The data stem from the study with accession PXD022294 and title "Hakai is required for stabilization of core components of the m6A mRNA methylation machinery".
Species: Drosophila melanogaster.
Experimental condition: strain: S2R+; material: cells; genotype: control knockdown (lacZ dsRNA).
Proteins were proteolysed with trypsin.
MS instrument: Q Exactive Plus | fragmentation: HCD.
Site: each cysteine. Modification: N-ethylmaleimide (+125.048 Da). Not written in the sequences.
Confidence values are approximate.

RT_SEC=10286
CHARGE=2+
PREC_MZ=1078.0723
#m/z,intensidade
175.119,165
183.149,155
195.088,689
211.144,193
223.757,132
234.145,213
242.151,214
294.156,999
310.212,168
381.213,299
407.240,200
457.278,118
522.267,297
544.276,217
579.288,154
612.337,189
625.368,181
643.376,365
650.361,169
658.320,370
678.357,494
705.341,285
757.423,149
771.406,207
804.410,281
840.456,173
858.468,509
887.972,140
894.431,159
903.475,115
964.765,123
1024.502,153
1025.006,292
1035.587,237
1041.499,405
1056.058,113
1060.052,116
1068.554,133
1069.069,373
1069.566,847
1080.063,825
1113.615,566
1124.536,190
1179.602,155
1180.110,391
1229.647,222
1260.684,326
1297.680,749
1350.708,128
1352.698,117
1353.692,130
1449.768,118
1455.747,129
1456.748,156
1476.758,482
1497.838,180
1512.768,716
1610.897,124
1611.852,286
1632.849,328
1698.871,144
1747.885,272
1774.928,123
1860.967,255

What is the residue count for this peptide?
20 residues long.

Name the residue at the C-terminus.
Lysine, written K.

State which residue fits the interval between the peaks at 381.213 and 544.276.
Between the peaks lies a gap of 163.063, matching tyrosine (Y), for which the residue mass is 163.063.

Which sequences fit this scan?
KLNTSVGGTPTNTLLNYFSK
Estimated confidence: 99%

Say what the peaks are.
1069.566 is precursor-NH3++ | 1297.680 is y11+ | 1512.768 is y14+ | 858.468 is b9+ | 1069.069 is precursor-H2O++ | 658.320 is y5+ | 643.376 is b6+ | 381.213 is y3+ | 544.276 is y4+ | 234.145 is y2+ | 771.406 is y6+ | 625.368 is b6-H2O+ | 1497.838 is b15+ | 840.456 is b9-H2O+ | 1456.748 is y13+ iso1 | 757.423 is b8+ | 1698.871 is y16+ | 887.972 is b17++ | 1455.747 is y13+ | 1774.928 is b17+ | 457.278 is b4+

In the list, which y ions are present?
y2, y3, y4, y5, y6, y11, y13, y14 and y16.

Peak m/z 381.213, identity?
The peak at m/z 381.213 belongs to y3+, i.e. the last 3 residues (FSK), charge 1+.

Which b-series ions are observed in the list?
b4, b6, b8, b9, b15 and b17.

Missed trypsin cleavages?
1 found, after K1.